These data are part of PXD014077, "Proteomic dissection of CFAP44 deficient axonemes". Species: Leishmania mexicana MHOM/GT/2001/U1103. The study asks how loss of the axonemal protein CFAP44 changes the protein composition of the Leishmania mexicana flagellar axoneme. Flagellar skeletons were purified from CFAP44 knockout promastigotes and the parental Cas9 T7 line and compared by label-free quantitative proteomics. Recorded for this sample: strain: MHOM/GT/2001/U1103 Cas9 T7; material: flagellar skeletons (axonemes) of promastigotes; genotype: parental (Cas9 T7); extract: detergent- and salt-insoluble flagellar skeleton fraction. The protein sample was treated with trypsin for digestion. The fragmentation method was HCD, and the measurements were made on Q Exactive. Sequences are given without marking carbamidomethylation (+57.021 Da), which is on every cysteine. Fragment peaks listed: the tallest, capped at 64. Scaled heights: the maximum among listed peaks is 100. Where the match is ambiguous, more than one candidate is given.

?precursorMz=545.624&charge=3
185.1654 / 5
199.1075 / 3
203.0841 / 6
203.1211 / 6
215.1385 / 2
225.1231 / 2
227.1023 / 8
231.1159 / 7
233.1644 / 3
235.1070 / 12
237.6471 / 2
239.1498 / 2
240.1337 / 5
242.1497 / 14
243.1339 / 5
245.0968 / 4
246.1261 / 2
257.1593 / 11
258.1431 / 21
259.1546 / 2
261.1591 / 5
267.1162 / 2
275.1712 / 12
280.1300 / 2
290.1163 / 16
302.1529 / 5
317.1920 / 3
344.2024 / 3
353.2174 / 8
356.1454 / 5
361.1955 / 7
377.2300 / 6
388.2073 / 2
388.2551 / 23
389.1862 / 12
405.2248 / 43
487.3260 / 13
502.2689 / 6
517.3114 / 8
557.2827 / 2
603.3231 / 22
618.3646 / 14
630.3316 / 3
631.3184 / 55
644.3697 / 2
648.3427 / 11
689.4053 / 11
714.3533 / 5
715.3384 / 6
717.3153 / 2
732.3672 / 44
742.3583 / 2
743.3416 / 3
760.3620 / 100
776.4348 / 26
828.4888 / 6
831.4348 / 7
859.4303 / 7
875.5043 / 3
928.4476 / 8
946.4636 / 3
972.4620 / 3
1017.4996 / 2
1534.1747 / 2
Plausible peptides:
- RFTPEEVSAMVLQK (near certain)
Mods: none | Matched intensity: 79% | Backbone bonds with an ion: 9 of 13 | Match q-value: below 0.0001 | From protein: Glucose-regulated protein 78 (LMXM_28_1200, E9AZT9) | Taxon: Leishmania mexicana | Stretches of unproven order: R1-T3, P4-E5, Q13-K14
Peak assignments: 275.1712 y2+, 388.2551 y3+, 487.3260 y4+, 618.3646 y5+, 689.4053 y6+, 776.4348 y7+, 875.5043 y8+, 405.2248 b3+, 631.3184 b5+, 760.3620 b6+, 859.4303 b7+, 946.4636 b8+, 1017.4996 b9+, 257.1593 y2-H2O+, 258.1431 y2-NH3+, 742.3583 b6-H2O+, 743.3416 b6-NH3+, 928.4476 b8-H2O+, 377.2300 a3+, 603.3231 a5+, 732.3672 a6+, 831.4348 a7+, 199.1075 int. TP, 203.0841 int. AM, 203.1211 int. MV-CO, 227.1023 int. PE, 231.1159 int. MV, 242.1497 int. LQ, 290.1163 int. SAM, 302.1529 int. AMV, 344.2024 int. MVL, 356.1454 int. PEE, 389.1862 int. VSAM